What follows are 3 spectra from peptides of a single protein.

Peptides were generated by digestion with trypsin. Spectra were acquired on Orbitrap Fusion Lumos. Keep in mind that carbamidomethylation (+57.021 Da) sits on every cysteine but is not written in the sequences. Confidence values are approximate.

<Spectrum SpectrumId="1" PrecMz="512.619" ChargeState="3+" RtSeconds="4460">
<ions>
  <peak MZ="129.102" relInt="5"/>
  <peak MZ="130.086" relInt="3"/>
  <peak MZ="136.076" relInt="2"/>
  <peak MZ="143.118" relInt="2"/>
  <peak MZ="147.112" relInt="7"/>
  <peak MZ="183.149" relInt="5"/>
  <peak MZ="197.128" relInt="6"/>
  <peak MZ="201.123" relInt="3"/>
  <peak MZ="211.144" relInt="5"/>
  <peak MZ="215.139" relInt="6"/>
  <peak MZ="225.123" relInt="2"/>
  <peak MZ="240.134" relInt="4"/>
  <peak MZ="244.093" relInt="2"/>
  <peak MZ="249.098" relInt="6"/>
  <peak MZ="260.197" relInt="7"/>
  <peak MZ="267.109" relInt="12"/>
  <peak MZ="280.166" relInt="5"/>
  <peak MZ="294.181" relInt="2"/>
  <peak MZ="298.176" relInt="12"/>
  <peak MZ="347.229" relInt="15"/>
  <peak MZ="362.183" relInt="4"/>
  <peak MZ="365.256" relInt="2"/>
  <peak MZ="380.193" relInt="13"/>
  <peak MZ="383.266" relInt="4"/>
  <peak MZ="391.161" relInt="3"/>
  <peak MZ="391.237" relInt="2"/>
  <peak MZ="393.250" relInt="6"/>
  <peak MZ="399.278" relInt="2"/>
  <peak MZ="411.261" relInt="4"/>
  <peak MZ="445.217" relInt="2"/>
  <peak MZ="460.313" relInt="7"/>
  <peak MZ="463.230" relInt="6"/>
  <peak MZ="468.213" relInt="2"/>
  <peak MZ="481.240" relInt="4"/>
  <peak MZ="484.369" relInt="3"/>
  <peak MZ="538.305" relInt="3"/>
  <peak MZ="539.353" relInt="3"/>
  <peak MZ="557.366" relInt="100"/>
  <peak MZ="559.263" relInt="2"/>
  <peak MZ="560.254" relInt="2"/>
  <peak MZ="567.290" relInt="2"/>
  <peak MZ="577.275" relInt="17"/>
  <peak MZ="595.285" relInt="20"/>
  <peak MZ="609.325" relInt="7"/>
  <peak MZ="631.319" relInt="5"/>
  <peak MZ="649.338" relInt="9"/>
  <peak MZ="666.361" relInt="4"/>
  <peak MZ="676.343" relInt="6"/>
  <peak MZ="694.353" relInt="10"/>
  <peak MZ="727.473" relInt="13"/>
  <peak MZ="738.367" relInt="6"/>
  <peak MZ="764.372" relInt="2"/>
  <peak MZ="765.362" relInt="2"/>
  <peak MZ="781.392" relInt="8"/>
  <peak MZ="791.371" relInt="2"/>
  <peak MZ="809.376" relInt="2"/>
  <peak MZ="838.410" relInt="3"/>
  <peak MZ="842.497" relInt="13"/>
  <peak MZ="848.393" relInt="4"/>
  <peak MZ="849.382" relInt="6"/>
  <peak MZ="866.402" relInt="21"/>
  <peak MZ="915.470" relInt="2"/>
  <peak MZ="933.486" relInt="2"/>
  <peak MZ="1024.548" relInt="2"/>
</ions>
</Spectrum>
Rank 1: EHITNVDGIPLSLK (0.99)
Ions assigned:
129.102	y1-H2O
130.086	y1-NH3
147.112	y1
183.149	int IP-CO
197.128	int IT-H2O
201.123	int LS
211.144	int IP
215.139	int IT
249.098	b2-H2O
260.197	y2
267.109	b2
280.166	int PLS-H2O
298.176	int PLS
347.229	y3
362.183	b3-H2O
380.193	b3
411.261	int IPLS
460.313	y4
463.230	b4-H2O
481.240	b4
539.353	y5-H2O
557.366	y5
567.290	a5
577.275	b5-H2O
595.285	b5
666.361	a6
676.343	b6-H2O
694.353	b6
727.473	y7
791.371	b7-H2O
809.376	b7
838.410	a8
842.497	y8
848.393	b8-H2O
849.382	b8-NH3
866.402	b8

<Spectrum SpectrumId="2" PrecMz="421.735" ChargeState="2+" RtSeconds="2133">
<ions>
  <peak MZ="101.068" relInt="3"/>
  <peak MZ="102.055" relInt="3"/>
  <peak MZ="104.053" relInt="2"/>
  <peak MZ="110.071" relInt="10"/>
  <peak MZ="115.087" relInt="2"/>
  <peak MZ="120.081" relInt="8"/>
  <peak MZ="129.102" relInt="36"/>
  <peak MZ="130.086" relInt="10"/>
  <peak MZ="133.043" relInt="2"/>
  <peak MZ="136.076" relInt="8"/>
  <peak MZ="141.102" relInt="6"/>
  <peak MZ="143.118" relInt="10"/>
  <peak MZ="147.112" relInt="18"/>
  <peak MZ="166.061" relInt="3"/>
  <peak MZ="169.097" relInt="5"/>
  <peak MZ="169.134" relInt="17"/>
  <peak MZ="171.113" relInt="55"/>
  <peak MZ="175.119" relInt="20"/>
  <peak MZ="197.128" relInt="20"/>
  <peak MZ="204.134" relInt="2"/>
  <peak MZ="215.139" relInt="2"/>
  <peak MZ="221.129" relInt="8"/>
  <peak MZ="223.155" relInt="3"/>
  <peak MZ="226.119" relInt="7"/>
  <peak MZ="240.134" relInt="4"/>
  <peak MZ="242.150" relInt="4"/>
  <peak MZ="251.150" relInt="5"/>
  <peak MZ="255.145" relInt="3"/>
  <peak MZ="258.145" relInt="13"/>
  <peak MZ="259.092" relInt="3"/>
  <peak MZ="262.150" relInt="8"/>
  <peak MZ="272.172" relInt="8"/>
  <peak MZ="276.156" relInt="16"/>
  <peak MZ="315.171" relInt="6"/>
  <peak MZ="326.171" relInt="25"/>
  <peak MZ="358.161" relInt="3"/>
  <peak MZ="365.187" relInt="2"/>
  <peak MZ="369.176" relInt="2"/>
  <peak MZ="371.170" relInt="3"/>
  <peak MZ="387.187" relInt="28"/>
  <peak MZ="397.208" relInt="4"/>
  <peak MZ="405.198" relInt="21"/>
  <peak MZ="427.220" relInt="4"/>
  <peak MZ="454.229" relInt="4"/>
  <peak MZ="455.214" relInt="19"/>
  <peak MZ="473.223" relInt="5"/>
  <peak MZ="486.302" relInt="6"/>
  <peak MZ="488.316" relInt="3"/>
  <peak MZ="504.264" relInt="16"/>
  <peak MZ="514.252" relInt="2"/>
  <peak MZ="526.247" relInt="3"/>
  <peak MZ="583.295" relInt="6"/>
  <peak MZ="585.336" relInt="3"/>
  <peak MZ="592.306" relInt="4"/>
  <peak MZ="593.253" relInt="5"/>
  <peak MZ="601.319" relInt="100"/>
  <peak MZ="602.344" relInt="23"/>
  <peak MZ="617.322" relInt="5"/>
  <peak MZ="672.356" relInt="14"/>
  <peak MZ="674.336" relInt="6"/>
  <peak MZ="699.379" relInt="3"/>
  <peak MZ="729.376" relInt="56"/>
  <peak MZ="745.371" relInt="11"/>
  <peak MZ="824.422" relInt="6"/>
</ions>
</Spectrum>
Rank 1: LGAPVEEK (0.99)
Ions assigned:
102.055	Imm-E
129.102	y1-H2O
130.086	y1-NH3
141.102	int AP-CO
143.118	a2
147.112	y1
169.097	int AP
169.134	int PV-CO
171.113	b2
197.128	int PV
226.119	int GAP
242.150	b3
258.145	y2-H2O
259.092	int EE
276.156	y2
326.171	int PVE
358.161	int VEE
387.187	y3-H2O
397.208	int APVE
405.198	y3
455.214	int PVEE
504.264	y4
601.319	y5
672.356	y6
729.376	y7

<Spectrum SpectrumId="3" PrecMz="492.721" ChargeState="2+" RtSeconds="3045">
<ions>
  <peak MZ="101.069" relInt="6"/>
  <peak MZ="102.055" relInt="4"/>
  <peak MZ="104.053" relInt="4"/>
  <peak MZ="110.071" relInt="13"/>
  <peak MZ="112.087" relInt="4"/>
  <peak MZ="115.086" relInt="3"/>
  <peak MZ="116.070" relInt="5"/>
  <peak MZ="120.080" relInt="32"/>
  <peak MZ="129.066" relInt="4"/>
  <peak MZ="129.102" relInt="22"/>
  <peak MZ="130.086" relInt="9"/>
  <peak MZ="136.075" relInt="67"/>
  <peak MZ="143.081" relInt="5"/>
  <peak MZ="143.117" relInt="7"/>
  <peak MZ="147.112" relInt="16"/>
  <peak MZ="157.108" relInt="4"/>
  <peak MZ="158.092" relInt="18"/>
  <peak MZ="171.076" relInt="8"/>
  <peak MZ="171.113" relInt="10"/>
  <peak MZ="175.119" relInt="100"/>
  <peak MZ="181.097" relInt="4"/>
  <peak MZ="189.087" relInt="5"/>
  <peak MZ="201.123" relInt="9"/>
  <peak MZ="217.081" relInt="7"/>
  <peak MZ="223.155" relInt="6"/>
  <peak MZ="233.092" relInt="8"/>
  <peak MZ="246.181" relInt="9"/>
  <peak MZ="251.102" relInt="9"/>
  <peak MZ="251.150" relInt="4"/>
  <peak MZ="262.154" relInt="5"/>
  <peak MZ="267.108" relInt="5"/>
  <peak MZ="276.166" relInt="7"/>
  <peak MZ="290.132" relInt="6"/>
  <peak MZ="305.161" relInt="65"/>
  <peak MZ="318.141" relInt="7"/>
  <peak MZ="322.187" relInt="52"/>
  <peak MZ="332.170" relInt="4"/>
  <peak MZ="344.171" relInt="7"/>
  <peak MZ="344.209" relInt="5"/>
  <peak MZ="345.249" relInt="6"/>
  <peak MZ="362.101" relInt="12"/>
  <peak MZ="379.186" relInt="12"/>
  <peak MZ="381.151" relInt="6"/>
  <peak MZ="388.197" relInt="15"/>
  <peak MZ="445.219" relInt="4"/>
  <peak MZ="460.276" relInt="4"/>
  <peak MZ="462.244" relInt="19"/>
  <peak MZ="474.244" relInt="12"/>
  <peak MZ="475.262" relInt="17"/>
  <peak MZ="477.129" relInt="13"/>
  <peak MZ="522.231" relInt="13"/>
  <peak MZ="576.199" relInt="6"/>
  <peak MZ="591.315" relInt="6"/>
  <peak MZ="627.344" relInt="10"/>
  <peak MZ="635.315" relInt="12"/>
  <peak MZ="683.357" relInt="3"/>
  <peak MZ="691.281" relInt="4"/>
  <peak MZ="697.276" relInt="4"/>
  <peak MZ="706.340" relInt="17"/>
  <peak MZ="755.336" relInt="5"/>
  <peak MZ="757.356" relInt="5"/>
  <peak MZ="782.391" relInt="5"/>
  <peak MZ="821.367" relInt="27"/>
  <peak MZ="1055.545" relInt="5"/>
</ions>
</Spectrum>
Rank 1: YDDMDVVK (0.99)
Ions assigned:
104.053	Imm-M
129.102	y1-H2O
130.086	y1-NH3
136.075	Imm-Y
147.112	y1
246.181	y2
251.102	a2
345.249	y3
362.101	int DDM
460.276	y4
477.129	int DDMD
591.315	y5
706.340	y6
821.367	y7
Likely interfering peptide: EHNMNAFLCNTK, charge 3, m/z 493.56; its peaks: b2 267.108, b3 381.151, y4 522.231, y5 635.315, b6 697.276

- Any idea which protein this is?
  Uncharacterized protein (g.10496, A0A1B6FNT3, Cuerna arida).

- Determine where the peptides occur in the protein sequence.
  YDDMDVVK (212-219), EHITNVDGIPLSLK (521-534), LGAPVEEK (799-806).

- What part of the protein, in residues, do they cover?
  Coverage 3% (30/989 residues).